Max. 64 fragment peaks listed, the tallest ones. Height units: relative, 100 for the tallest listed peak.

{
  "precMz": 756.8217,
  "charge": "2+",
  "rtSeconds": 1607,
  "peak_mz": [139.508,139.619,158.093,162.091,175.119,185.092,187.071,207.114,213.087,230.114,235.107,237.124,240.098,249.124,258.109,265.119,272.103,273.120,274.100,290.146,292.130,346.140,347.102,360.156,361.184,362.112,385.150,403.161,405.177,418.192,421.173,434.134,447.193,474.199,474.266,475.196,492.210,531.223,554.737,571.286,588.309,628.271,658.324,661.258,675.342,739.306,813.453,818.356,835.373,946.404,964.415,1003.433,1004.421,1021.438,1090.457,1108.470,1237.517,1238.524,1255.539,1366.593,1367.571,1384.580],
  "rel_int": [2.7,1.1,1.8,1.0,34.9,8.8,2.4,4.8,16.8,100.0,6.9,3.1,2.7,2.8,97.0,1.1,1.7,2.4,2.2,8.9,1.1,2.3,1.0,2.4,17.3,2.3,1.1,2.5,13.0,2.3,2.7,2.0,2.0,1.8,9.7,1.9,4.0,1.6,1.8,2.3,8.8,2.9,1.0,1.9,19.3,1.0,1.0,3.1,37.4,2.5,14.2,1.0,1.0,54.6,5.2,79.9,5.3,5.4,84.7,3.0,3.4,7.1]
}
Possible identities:
#1 [Carbamidomethyl]-AEFSGEC[Carbamidomethyl]SNLADR (medium, 80%)
Precursor neutral mass: 1511.629 Da
Peak annotations:
158.093,y1-NH3
175.119,y1
187.071,internal-GE
207.114,internal-FS-CO
230.114,a2
235.107,internal-FS
240.098,b2-H2O
258.109,b2
273.120,y2-NH3
290.146,y2
292.130,internal-FSG
347.102,internal-GEC[Carbamidomethyl]
361.184,y3
362.112,internal-C[Carbamidomethyl]SN
405.177,b3
418.192,y7++
421.173,internal-EFSG
434.134,internal-SGEC[Carbamidomethyl]
474.199,b4-H2O
474.266,y4
475.196,internal-C[Carbamidomethyl]SNL
492.210,b4
531.223,b5-H2O
554.737,y10++
571.286,y5-NH3
588.309,y5
628.271,y11++
675.342,y6
835.373,y7
946.404,y8-H2O
964.415,y8
1003.433,y9-H2O
1021.438,y9
1090.457,y10-H2O
1108.470,y10
1237.517,y11-H2O
1238.524,y11-H2O isotope
1255.539,y11
1384.580,y12

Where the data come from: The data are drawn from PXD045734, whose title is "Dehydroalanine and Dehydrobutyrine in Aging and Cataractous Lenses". The sample was obtained from Homo sapiens. The sample: material: lens fiber cells; extract: urea-insoluble fraction. Proteins were subjected to digestion with trypsin. For these measurements the instrument was Q Exactive and fragmentation was done by HCD.